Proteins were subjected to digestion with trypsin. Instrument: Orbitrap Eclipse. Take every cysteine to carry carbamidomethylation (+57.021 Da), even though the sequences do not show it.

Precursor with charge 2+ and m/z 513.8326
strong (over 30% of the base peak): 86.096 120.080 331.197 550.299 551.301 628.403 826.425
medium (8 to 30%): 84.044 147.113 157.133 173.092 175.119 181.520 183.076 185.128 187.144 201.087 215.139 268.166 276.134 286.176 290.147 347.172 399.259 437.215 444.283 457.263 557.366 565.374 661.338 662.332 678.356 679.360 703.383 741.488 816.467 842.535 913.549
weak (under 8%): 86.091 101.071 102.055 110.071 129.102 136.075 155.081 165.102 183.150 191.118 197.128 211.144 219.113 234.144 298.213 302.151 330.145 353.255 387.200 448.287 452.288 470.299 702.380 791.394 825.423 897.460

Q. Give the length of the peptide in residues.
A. A total of 10 residues.

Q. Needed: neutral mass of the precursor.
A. 1025.651 Da, found by subtracting 1.00728 from the m/z and multiplying the difference by 2.

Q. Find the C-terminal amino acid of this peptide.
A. That is lysine (K).

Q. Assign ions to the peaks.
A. imm L/I = 86.096, y1-H2O = 129.102, y1 = 147.113, a2 = 157.133, b2 = 185.128, y2 = 234.144, b3-H2O = 268.166, b3 = 286.176, internal LAI = 298.213, y3 = 331.197, b4 = 399.259, y4 = 444.283, y9-H2O++ = 448.287, b5-H2O = 452.288, b5 = 470.299, y5 = 557.366, b6-H2O = 565.374, y6 = 628.403, y7 = 741.488, y8 = 842.535

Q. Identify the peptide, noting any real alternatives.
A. LATLAIIPSK
Confidence: very strong, 99%

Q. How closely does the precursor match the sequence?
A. Against the calculated m/z of 513.8315, the error is +2.1 ppm.